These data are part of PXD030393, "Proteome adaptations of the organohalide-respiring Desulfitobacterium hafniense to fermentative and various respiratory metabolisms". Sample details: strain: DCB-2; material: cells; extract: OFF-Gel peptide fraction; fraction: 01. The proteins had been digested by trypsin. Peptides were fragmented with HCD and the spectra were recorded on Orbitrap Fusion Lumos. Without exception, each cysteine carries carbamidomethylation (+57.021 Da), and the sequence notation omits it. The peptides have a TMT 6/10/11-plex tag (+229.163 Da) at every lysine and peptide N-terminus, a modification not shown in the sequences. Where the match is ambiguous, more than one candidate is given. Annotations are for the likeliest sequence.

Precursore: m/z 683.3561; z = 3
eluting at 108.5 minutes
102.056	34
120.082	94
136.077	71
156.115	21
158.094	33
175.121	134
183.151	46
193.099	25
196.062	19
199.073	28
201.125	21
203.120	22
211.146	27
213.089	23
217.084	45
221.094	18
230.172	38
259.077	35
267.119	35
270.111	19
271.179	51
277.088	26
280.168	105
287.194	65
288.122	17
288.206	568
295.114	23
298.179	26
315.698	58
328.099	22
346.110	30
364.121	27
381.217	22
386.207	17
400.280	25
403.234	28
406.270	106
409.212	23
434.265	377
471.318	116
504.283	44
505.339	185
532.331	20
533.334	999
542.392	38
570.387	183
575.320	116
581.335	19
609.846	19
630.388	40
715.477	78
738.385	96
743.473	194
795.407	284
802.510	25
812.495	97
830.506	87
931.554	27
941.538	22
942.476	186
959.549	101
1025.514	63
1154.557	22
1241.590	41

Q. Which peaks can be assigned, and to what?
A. {"immonium E": 102.056, "immonium F": 120.082, "immonium Y": 136.077, "y(1)-NH3": 158.094, "y(1)": 175.121, "PL-CO internal": 183.151, "GY-CO internal": 193.099, "SE-H2O internal": 199.073, "LS internal": 201.125, "PL internal": 211.146, "SE internal": 217.084, "GY internal": 221.094, "intact tag": 230.172, "EM(+15.99)-H2O internal": 259.077, "M(+15.99)F-CO internal": 267.119, "ATD-H2O internal": 270.111, "y(2)-NH3": 271.179, "EM(+15.99) internal": 277.088, "PLS-H2O internal": 280.168, "b(1)": 287.194, "ATD internal": 288.122, "y(2)": 288.206, "M(+15.99)F internal": 295.114, "PLS internal": 298.179, "SEM(+15.99)-H2O internal": 346.110, "SEM(+15.99) internal": 364.121, "y(3)-NH3": 386.207, "y(3)": 403.234, "a(2)": 406.270, "b(2)": 434.265, "y(4)": 504.283, "a(3)": 505.339, "b(3)": 533.334, "y(5)": 575.320, "b(4)": 630.388, "a(5)": 715.477, "y(6)": 738.385, "b(5)": 743.473, "y(7)": 795.407, "a(6)": 802.510, "b(6)-H2O": 812.495, "b(6)": 830.506, "a(7)": 931.554, "b(7)-H2O": 941.538, "y(8)": 942.476, "b(7)": 959.549, "y(9)-CH4SO": 1025.514, "y(10)-CH4SO": 1154.557, "y(11)-CH4SO": 1241.590}

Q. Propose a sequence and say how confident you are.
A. GFVPLSEM(+15.99)FGYATDLR
ID confidence: 99%
Competing matches: none close